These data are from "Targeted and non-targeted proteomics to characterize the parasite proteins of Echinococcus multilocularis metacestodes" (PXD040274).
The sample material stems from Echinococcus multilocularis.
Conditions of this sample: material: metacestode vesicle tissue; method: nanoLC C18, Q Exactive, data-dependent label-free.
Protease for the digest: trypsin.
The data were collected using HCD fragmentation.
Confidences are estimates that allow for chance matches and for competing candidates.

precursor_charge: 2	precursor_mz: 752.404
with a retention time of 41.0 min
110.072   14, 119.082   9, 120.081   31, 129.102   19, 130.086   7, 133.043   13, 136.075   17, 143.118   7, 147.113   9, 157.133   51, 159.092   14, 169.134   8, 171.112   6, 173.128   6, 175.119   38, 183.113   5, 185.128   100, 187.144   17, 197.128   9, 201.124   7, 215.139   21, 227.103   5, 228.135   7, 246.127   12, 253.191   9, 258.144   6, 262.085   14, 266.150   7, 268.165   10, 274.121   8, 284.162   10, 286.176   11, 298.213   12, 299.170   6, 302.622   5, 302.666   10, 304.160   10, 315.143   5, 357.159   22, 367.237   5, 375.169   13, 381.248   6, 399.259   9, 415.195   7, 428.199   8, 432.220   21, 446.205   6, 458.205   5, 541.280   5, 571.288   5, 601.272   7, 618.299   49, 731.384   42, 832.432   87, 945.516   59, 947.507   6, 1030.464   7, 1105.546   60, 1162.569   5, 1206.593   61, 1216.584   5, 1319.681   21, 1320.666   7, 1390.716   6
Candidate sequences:
1. IALTC(cam)LTLWQER: 0.99
Formula: C67H110N18O19S; Theoretical neutral mass: 1502.7915 Da; Explained intensity: 76%; Bond coverage: 11 of 11; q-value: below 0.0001; Source protein: Ankyrin (A0A068Y9K1); Protein positions: 1564-1575; Precursor neutral mass: 1502.793 Da
Identified fragments: imm C(cam) 133.043 | a2 157.133 | imm W 159.092 | y1 175.119 | b2 185.128 | internal LT-CO 187.144 | internal LT-H2O 197.128 | internal LT 215.139 | internal C(cam)L-CO 246.127 | internal TC(cam) 262.085 | internal ALT-H2O 268.165 | internal C(cam)L 274.121 | internal ALT 286.176 | b3 298.213 | y2 304.160 | internal WQ 315.143 | internal LTC(cam)-H2O 357.159 | internal LTC(cam) 375.169 | b4-H2O 381.248 | b4 399.259 | y3-NH3 415.195 | y3 432.220 | internal ALTC(cam) 446.205 | b5-H2O 541.280 | y4-NH3 601.272 | y4 618.299 | y5 731.384 | y6 832.432 | y7 945.516 | y8 1105.546 | y9 1206.593 | y10 1319.681 | y11 1390.716